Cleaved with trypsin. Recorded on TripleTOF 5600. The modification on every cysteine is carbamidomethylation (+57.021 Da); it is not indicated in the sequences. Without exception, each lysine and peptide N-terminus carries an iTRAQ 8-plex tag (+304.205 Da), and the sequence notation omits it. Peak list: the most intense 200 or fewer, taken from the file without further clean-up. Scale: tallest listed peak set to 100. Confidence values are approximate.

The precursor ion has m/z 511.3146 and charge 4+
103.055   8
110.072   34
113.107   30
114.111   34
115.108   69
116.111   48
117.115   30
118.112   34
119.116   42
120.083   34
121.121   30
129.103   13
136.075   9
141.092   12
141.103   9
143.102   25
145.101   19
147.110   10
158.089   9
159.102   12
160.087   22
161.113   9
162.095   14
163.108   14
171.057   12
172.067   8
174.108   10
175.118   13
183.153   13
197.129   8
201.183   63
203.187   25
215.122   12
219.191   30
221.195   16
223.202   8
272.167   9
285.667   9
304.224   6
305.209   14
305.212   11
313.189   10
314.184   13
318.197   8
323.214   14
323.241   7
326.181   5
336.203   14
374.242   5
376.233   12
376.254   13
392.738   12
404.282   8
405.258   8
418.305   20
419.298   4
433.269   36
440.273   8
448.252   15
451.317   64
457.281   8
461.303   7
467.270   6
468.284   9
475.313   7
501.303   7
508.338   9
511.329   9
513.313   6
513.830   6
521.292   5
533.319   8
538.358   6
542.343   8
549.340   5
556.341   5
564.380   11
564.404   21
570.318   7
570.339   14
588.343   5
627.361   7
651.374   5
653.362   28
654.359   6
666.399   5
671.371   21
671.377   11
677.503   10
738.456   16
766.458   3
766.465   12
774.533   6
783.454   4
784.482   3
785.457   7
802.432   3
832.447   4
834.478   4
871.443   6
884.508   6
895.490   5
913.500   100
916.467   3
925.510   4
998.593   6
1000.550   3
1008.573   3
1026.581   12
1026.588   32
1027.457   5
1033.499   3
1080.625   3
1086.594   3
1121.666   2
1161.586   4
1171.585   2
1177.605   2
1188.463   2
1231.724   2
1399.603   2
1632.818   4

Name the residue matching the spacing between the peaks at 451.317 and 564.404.
The spacing comes out at 113.087. That corresponds to leucine or isoleucine (L/I), residue mass 113.084.

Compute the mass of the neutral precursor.
The calculation (m/z − 1.00728) × 4 returns 2041.229 Da.

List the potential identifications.
AGHTLELIEPLIK (high, 99%)

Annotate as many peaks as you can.
* 110.072 = immonium H
* 113.107 = tag reporter
* 114.111 = tag reporter
* 115.108 = tag reporter
* 116.111 = tag reporter
* 117.115 = tag reporter
* 118.112 = tag reporter
* 119.116 = tag reporter
* 121.121 = tag reporter
* 285.667 = b3 2+
* 305.212 = intact tag
* 376.254 = b1
* 392.738 = b5 2+
* 433.269 = b2
* 448.252 = b6-H2O 2+
* 451.317 = y1
* 542.343 = a3
* 556.341 = y12 3+
* 564.404 = y2
* 570.339 = b3
* 653.362 = b4-H2O
* 671.377 = b4
* 766.458 = b5-H2O
* 774.533 = y4
* 895.490 = b6-H2O
* 913.500 = b6
* 998.593 = a7
* 1008.573 = b7-H2O
* 1026.588 = b7
* 1121.666 = b8-H2O

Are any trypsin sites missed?
Missed cleavages: none.

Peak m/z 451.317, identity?
You are looking at y1 at m/z 451.317, which corresponds to the last residue (K), charge 1+.